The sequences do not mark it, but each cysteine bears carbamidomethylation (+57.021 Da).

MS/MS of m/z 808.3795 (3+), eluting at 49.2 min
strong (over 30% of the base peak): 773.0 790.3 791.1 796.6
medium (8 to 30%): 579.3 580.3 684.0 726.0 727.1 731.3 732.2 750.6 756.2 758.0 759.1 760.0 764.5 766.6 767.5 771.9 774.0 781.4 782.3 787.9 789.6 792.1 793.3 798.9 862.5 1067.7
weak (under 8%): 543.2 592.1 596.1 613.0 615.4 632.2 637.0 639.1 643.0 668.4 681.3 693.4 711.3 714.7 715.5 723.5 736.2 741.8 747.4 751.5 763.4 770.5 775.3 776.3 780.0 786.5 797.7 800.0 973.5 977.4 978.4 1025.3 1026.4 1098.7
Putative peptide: VQLVEVGSSSAGSASSDMPSSSTPR (0.80); something else (0.20)
Assigned peaks:
mz,ion
668.4,b6
684.0,y14^2
731.3,y7
732.2,y7 13C
781.4,b17^2
862.5,y8
977.4,y9
1067.7,b23-18^2
1098.7,y23^2

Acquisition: Peptides were produced with trypsin as the protease. The data were collected using CID fragmentation. Fragment tolerance: 0.5 m/z.